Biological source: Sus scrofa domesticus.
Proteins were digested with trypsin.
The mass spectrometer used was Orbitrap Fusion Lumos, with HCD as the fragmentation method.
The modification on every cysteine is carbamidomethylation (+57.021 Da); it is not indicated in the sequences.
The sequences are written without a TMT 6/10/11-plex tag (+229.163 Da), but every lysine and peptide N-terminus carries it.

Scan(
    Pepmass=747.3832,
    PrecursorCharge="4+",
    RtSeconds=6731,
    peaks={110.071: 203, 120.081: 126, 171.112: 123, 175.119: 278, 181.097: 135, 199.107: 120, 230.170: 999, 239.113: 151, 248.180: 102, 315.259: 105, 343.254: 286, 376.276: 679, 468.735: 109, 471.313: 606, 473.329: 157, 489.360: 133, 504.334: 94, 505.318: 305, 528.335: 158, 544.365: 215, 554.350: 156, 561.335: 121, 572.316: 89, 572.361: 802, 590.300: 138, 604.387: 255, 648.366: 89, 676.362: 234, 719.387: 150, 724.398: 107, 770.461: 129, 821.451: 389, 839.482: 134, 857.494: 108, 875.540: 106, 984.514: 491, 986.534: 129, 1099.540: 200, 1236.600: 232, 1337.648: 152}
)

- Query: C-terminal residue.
  It is arginine (R).

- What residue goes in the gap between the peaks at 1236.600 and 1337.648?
  It works out to 101.048, which fits threonine (T) (residue mass 101.048).

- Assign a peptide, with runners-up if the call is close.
  LQTPTSEPTLSQHTHDYPYSLVSR (0.99)

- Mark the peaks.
  y1+ 175.119; y5+ 561.335; y6+ 724.398; y7+ 821.451; y8+ 984.514; y9+ 1099.540; y10+ 1236.600; y11+ 1337.648; b1+ 343.254; b2+ 471.313; b3+ 572.361; b5+ 770.461; b6+ 857.494; b7+ 986.534; b3-H2O+ 554.350; b6-H2O+ 839.482; a1+ 315.259; a3+ 544.365; internal-TP-CO 171.112; internal-TP-H2O 181.097; internal-TP 199.107; internal-HT 239.113; imm(H) 110.071; tag ion 230.170

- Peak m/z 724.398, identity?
  m/z 724.398: y6+, the last 6 residues (YSLVSR), charge 1+.

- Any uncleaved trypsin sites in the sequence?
  No missed cleavages.